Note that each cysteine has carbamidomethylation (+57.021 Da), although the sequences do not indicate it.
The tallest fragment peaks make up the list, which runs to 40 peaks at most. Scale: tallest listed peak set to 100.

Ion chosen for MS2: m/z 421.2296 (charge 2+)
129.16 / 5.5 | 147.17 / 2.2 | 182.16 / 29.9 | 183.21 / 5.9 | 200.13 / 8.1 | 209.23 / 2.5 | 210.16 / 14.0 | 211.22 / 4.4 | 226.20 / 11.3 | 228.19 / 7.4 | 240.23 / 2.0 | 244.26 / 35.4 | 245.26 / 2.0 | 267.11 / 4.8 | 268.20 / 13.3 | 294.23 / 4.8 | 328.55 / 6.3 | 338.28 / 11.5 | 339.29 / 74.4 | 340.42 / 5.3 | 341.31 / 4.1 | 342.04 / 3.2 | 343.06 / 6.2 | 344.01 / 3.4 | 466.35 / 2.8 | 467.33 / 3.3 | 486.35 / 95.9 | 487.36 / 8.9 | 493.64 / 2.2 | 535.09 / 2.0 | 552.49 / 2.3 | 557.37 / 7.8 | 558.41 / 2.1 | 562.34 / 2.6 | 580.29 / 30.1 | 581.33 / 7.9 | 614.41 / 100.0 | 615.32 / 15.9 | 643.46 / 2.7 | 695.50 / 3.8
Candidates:
1. QVGAAGNPK (almost certain, 99%)
Mods: none
Formula: C35H60N12O12
Error: -0.9 ppm
Share of listed intensity explained: 68%
Cleavages seen: 5 of 8
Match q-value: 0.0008
Observed mass: 840.445 Da
Ion assignments: 129.16 = y1-18 | 147.17 = y1 | 200.13 = a2 | 210.16 = b2-18 | 226.20 = y2-18 | 228.19 = b2 | 244.26 = y2 | 268.20 = b3-17 | 338.28 = b4-18 | 466.35 = b6-18 | 467.33 = b6-17 | 486.35 = y5 | 487.36 = y5 13C | 557.37 = y6 | 558.41 = y6 13C | 580.29 = b7-18 | 614.41 = y7 | 615.32 = y7 13C | 695.50 = b8

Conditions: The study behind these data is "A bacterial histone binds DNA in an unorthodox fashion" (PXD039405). For digestion, trypsin was used. The method of fragmentation was CID. Fragments were measured at unit resolution, so match them within 0.5 m/z.